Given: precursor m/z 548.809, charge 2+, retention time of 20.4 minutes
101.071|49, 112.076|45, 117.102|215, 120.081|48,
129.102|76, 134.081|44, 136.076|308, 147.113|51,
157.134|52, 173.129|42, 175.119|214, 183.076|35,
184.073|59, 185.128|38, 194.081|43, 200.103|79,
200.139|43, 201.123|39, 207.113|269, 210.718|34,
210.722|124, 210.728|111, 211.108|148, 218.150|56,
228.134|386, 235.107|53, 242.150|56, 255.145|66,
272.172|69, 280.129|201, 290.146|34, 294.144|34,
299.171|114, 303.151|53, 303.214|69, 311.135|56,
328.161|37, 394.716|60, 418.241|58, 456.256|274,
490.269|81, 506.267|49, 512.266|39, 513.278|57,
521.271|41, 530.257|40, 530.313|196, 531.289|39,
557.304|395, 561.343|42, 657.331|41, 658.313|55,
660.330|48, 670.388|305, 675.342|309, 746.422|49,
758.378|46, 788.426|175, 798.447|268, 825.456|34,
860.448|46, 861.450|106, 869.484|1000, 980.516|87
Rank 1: VQAQITPSPR
Est. probability: 99%
Mods: none | Elemental formula: C47H81N15O15 | Theoretical neutral mass: 1095.6037 Da | Intensity explained: 50% | Bond coverage: 7 of 9 | Protein: Vitellogenin-1 (VTG1, P87498) | Protein positions: 817-826 | Species: Gallus gallus | Measured neutral mass: 1095.603 Da | Specificity: one end was not made by the enzyme
Labelled peaks: y1 175.119, y2 272.172, y4 456.256, y5 557.304, y6 670.388, y7 798.447, y8 869.484, b2 228.134, b3 299.171, y2-NH3 255.145, y9-NH3 980.516, y9-H2O^2 490.269, b2-NH3 211.108, a2 200.139, int QA 200.103, int QI 242.150, int QAQ 328.161, imm(Q) 101.071

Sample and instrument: Conditions of this sample: material: paint reconstruction (mock-up). Enzyme: trypsin. The technique used to fragment the peptides was HCD.